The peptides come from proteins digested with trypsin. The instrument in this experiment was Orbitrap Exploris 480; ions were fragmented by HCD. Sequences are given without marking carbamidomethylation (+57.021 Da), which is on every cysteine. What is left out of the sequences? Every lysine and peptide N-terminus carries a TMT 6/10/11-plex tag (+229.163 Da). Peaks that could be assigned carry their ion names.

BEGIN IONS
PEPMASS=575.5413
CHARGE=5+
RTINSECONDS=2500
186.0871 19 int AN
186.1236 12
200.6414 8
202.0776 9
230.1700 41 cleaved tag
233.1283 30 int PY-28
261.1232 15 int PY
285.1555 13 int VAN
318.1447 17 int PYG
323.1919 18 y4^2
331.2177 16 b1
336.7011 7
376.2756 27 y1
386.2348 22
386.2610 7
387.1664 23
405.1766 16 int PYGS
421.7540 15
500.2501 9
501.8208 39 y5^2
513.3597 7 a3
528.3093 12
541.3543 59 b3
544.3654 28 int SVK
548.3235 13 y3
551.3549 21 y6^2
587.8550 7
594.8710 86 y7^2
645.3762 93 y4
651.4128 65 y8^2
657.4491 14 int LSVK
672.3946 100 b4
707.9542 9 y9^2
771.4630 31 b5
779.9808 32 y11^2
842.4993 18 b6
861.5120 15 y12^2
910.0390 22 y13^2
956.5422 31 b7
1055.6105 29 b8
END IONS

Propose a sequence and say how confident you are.
- TPLMVANVPYGSILSVKPGDK (99%)

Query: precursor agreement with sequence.
Calculation gives m/z 575.5414, hence an error of -0.1 ppm.